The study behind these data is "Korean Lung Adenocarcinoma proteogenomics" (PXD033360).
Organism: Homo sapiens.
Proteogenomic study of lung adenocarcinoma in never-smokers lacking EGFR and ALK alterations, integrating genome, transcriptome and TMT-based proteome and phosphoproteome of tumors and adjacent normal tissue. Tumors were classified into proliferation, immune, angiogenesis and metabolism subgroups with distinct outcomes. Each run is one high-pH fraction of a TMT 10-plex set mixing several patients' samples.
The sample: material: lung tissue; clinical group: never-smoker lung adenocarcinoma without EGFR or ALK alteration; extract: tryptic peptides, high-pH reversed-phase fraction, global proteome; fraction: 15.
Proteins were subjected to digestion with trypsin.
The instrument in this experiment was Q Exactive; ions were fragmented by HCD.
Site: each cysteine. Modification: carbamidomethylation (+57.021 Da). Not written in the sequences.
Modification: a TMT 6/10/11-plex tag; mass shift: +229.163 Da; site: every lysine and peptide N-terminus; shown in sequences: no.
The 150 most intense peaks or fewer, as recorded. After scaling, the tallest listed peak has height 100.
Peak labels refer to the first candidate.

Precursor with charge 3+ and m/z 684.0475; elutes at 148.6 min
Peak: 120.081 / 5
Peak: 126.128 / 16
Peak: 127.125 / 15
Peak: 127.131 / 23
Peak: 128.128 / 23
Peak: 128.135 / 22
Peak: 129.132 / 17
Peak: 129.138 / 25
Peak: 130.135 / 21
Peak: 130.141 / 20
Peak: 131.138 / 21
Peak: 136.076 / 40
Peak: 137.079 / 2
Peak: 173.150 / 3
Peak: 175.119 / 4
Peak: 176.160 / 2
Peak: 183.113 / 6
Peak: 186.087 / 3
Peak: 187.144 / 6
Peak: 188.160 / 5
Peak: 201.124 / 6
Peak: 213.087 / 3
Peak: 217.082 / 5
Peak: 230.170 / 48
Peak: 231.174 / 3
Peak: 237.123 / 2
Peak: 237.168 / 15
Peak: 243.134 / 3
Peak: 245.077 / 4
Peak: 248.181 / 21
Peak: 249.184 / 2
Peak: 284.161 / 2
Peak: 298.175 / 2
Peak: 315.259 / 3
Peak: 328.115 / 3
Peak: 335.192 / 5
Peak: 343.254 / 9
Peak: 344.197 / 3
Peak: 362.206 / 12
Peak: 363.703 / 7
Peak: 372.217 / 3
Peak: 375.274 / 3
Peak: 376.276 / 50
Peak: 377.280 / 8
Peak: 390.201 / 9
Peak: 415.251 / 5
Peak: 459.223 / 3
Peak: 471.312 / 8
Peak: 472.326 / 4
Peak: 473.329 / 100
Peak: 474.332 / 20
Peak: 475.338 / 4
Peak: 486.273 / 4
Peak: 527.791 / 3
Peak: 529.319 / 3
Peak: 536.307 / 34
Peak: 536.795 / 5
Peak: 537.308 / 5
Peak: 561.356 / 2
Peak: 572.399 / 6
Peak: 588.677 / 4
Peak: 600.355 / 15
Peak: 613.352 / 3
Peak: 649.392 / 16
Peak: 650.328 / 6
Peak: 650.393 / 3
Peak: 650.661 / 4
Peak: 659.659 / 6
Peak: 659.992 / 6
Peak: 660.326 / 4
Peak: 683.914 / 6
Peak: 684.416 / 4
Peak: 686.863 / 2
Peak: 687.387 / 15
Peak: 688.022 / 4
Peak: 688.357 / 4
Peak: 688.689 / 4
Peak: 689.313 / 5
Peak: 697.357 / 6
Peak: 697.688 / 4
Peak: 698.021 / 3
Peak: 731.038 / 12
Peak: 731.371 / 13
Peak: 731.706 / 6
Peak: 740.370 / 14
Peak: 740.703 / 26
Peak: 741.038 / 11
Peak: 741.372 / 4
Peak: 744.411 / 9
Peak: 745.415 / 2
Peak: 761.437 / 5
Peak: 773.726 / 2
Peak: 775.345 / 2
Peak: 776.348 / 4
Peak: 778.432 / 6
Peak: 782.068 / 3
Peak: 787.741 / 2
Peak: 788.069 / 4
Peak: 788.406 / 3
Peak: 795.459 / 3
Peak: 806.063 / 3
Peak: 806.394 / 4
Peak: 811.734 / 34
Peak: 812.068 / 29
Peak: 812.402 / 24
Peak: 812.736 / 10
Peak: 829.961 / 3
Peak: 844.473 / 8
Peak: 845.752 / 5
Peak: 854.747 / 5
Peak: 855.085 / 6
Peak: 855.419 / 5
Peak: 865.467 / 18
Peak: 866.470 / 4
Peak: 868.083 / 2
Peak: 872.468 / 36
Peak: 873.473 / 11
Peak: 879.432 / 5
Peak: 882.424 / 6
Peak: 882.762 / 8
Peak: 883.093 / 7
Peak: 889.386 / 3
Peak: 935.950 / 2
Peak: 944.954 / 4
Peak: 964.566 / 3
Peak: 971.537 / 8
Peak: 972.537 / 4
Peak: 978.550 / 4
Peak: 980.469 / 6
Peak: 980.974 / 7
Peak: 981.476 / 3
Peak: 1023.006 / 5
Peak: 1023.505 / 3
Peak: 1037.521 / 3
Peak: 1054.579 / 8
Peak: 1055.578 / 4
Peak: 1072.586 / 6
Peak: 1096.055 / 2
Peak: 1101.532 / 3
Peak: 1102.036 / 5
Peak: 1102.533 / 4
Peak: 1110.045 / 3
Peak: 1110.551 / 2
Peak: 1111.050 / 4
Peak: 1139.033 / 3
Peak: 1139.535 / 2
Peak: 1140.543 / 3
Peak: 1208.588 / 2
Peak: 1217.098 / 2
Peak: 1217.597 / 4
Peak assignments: y1 +K (376.276); y2 +C (536.307); y3 +L (649.392); y4 +E (778.432); y5 +S (865.467); y6 +I (978.550); b1 +L (343.254); b2 +Q (471.312); b3 +E (600.355); b4 +S (687.387); b5 +G (744.411); b6 +Q (872.468); b7 +V (971.537); b8 +T (1072.586); b8-H2O (1054.579); a1 (315.259); a6 (844.473); tag ion (230.170); reporter ion (126.128); reporter ion (127.125); reporter ion (127.131); reporter ion (128.128); reporter ion (128.135); reporter ion (129.132); reporter ion (129.138); reporter ion (130.135); reporter ion (130.141); reporter ion (131.138); tag ion isotope (231.174); y1 isotope (377.280); y2 isotope (537.308); y3 isotope (650.393); b5 isotope (745.415); y5 isotope (866.470); b6 isotope (873.473); b7 isotope (972.537); b8-H2O isotope (1055.578)
Candidates, best first:
#1 LQESGQVTISELCK - 99%
Error: +1.2 ppm | Share of listed intensity explained: 41% | Bonds covered: 13 of 13 | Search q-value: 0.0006 | Source protein: E3 UFM1-protein ligase 1 (UFL1, O94874) | Measured neutral mass: 2049.121 Da